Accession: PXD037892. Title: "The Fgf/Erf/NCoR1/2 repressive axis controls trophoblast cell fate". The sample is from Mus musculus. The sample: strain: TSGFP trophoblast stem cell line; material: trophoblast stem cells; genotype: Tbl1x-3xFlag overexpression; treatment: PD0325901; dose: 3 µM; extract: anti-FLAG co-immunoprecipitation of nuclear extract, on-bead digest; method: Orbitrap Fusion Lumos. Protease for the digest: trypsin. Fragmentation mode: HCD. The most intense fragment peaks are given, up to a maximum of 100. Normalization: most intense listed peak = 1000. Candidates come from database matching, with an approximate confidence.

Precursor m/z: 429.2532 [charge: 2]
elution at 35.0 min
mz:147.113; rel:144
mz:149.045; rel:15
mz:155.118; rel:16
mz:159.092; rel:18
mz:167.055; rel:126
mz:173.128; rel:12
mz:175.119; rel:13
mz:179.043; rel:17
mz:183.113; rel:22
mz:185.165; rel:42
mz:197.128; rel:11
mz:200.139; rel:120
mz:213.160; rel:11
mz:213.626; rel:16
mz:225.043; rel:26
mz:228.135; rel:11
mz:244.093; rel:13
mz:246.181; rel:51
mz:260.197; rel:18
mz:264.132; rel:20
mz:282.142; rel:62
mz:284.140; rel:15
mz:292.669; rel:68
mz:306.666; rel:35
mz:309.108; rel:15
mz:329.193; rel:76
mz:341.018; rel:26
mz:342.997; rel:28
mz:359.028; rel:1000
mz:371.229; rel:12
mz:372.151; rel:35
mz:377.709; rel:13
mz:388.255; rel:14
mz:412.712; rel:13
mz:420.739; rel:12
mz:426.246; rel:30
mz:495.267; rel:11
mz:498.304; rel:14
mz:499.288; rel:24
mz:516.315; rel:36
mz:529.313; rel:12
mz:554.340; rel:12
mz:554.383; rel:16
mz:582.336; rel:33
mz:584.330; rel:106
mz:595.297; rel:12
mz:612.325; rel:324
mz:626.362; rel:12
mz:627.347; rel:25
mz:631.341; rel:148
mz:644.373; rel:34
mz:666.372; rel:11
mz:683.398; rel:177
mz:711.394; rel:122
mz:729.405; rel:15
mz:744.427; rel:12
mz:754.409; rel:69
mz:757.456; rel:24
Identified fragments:
* 147.11 = y1 +K
* 246.18 = y2 +V
* 529.31 = y4 +PW
* 329.19 = b3 +RTA
* 426.25 = b4 +P
* 213.63 = b4++
* 612.33 = b5 +W
* 306.67 = b5++
* 711.39 = b6 +V
* 595.30 = b5-NH3
* 584.33 = a5
* 683.40 = a6
* 420.74 = parent-NH3++
* 159.09 = immonium W
First choice: RTAPWVK, 95%
Modified residues: none
Molecular formula: C40H64N12O9
Precursor mass error: -0.1 ppm
Cleavages seen: 4 of 6
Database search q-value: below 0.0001